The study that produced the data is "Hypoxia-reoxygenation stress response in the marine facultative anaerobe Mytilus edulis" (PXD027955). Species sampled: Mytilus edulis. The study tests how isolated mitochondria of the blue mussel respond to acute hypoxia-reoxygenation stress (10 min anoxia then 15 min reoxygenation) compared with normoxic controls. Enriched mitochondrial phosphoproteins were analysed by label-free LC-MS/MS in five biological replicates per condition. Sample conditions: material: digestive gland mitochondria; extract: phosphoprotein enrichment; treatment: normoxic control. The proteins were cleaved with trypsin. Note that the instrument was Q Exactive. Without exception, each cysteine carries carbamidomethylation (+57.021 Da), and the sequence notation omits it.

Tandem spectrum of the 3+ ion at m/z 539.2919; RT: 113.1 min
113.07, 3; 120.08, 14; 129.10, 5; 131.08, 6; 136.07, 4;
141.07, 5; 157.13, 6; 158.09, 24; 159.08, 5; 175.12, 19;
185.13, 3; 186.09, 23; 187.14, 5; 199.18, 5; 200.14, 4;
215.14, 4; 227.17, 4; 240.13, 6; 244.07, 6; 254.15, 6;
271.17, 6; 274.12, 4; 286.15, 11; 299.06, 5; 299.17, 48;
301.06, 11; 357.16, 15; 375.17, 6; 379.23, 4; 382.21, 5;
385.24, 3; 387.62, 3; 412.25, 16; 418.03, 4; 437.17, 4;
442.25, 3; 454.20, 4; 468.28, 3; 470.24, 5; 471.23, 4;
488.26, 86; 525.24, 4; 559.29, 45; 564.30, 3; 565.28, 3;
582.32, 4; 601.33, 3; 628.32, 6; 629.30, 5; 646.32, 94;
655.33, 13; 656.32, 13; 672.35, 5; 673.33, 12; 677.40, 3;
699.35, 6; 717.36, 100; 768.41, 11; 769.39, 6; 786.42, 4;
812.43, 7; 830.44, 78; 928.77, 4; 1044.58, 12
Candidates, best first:
- NALICTILASAGQQR, probability 99%
Error: +1.7 ppm; Explained intensity: 83%; Bonds covered: 11 of 14; Species: Mytilus edulis; Order not fixed by the main ion series: N1-A2, G12-Q14
Fragment assignments: internal-AS-CO at 131.08, internal-AS-H2O at 141.07, internal-AL-CO at 157.13, a2+ at 158.09, internal-AS at 159.08, y1+ at 175.12, internal-AL at 185.13, b2+ at 186.09, internal-TI-CO at 187.14, internal-LI-CO at 199.18, internal-TI at 215.14, internal-LI at 227.17, a3+ at 271.17, internal-IC at 274.12, y2-NH3+ at 286.15, b3+ at 299.17, internal-ICT-H2O at 357.16, internal-ICT at 375.17, b4+ at 412.25, y4-NH3+ at 471.23, y4+ at 488.26, y5+ at 559.29, y6-H2O+ at 628.32, y6-NH3+ at 629.30, y6+ at 646.32, b6-H2O+ at 655.33, b6+ at 673.33, y7-H2O+ at 699.35, y7+ at 717.36, b7-H2O+ at 768.41, b7-NH3+ at 769.39, b7+ at 786.42, y8-H2O+ at 812.43, y8+ at 830.44, y10+ at 1044.58